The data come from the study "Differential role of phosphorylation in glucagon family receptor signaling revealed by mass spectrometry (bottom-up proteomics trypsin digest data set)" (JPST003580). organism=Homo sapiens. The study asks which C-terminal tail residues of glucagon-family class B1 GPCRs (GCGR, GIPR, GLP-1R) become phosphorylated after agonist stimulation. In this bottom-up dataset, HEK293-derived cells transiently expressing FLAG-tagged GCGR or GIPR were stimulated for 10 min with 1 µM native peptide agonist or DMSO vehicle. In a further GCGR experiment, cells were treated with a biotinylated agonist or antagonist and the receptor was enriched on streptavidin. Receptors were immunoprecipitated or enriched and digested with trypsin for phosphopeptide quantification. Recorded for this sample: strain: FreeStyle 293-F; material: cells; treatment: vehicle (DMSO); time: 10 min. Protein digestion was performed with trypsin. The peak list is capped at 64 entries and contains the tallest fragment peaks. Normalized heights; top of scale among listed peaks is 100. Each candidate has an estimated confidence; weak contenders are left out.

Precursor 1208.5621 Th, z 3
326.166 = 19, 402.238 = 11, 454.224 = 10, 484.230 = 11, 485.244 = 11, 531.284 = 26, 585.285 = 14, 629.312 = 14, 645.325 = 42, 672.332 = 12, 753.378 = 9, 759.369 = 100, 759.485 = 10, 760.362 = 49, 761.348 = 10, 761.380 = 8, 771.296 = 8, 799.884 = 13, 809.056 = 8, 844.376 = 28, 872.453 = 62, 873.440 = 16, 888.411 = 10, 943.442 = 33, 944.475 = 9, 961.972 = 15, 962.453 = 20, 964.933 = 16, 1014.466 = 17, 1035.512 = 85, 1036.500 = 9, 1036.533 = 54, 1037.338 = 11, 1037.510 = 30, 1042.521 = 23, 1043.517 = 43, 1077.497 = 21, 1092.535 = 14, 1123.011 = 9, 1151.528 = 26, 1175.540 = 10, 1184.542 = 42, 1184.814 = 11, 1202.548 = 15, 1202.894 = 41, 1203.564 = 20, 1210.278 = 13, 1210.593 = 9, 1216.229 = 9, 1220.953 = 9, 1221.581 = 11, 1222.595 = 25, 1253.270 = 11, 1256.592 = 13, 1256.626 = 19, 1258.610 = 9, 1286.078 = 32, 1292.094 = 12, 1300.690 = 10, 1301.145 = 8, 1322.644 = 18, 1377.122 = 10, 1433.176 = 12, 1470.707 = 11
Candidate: (cam)-TPEVTC(cam)VVVDVSQDDPEVQFTWYINNEQVR
How sure: very weak, 30%
Fragment ions:
326.166 = 19 (int(PEV)), 402.238 = 11 (y3), 454.224 = 10 (int(PEVQ)), 484.230 = 11 (b4), 485.244 = 11 (?), 531.284 = 26 (y4), 585.285 = 14 (b5), 629.312 = 14 (?), 645.325 = 42 (y5), 672.332 = 12 (?), 753.378 = 9 (?), 759.369 = 100 (y6), 759.485 = 10 (?), 760.362 = 49 (?), 761.348 = 10 (?), 761.380 = 8 (?), 771.296 = 8 (?), 799.884 = 13 (?), 809.056 = 8 (?), 844.376 = 28 (b7), 872.453 = 62 (y7), 873.440 = 16 (?), 888.411 = 10 (?), 943.442 = 33 (b8), 944.475 = 9 (?), 961.972 = 15 (y15 2+), 962.453 = 20 (?), 964.933 = 16 (?), 1014.466 = 17 (?), 1035.512 = 85 (y8), 1036.500 = 9 (?), 1036.533 = 54 (?), 1037.338 = 11 (?), 1037.510 = 30 (?), 1042.521 = 23 (b9), 1043.517 = 43 (?), 1077.497 = 21 (?), 1092.535 = 14 (?), 1123.011 = 9 (?), 1151.528 = 26 (?), 1175.540 = 10 (y19-H2O 2+), 1184.542 = 42 (y19 2+), 1184.814 = 11 (?), 1202.548 = 15 (precursor-H2O 3+), 1202.894 = 41 (precursor-NH3 3+), 1203.564 = 20 (y9-H2O), 1210.278 = 13 (?), 1210.593 = 9 (?), 1216.229 = 9 (?), 1220.953 = 9 (?), 1221.581 = 11 (y9), 1222.595 = 25 (?), 1253.270 = 11 (?), 1256.592 = 13 (?), 1256.626 = 19 (b11), 1258.610 = 9 (?), 1286.078 = 32 (?), 1292.094 = 12 (?), 1300.690 = 10 (?), 1301.145 = 8 (?), 1322.644 = 18 (y10), 1377.122 = 10 (?), 1433.176 = 12 (?), 1470.707 = 11 (?)